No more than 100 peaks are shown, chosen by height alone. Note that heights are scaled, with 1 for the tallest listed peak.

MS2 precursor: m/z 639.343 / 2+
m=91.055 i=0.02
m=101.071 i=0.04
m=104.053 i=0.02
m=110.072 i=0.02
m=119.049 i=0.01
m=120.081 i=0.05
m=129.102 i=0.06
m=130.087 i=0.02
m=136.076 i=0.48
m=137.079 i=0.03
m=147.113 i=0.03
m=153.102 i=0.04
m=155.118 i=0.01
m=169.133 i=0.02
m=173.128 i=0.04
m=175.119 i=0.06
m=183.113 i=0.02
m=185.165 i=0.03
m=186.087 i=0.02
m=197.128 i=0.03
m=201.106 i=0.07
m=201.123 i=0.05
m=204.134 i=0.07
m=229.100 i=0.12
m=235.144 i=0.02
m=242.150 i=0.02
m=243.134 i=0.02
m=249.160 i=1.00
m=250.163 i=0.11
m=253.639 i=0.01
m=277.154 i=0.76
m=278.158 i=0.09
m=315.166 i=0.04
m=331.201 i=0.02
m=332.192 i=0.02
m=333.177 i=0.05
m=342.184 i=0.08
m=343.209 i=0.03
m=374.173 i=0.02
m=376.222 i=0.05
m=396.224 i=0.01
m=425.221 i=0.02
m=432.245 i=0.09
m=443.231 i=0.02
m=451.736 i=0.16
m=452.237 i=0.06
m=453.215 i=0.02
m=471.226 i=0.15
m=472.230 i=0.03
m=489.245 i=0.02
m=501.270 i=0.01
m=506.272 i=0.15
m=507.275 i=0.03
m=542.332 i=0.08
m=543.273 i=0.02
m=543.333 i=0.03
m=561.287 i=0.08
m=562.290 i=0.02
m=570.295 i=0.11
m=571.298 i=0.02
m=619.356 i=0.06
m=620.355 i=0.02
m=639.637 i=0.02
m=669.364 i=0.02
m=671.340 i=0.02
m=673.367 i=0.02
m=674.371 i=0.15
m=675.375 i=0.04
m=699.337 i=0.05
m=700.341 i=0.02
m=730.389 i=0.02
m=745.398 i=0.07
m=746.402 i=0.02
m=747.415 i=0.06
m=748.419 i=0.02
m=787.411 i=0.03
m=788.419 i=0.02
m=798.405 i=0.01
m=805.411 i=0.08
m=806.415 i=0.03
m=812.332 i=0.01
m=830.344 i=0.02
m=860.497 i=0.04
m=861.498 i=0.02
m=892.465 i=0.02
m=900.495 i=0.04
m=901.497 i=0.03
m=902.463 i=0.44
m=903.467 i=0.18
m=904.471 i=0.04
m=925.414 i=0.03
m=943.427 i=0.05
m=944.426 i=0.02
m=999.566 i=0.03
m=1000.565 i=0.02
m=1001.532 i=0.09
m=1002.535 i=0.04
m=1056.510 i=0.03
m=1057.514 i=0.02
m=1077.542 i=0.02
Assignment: YIVPMIEVEGK (99%)
PTMs: none; Theoretical neutral mass: 1276.6737 Da; Explained intensity: 74%; Cleavages seen: 9 of 10; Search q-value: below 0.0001; Taxon: Dicentrarchus labrax; Observed mass: 1276.671 Da
Marked peaks:
mz,ion
147.113,y1
204.134,y2
333.177,y3
432.245,y4
561.287,y5
674.371,y6
805.411,y7
902.463,y8
451.736,y8 2+
1001.532,y9
501.270,y9 2+
277.154,b2
376.222,b3
129.102,y1-H2O
130.087,y1-NH3
315.166,y3-H2O
543.273,y5-H2O
249.160,a2
169.133,internal VP-CO
197.128,internal VP
201.106,internal PM-CO
229.100,internal PM
243.134,internal IE
342.184,internal PMI
374.173,internal MIE
471.226,internal PMIE
570.295,internal PMIEV
699.337,internal PMIEVE
104.053,imm M
136.076,imm Y
137.079,imm Y 13C
250.163,a2 13C
278.158,b2 13C
452.237,y8 2+ 13C
472.230,internal PMIE 13C
562.290,y5 13C
571.298,internal PMIEV 13C
675.375,y6 13C
700.341,internal PMIEVE 13C
806.415,y7 13C
903.467,y8 13C
904.471,y8 13C2
1002.535,y9 13C

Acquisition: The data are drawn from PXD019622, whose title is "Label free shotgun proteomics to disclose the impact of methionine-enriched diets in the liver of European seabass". Sample organism: Dicentrarchus labrax. Experimental condition: material: liver; time: 85 days of feeding. Digestion protease: trypsin. Which instrument? Q Exactive.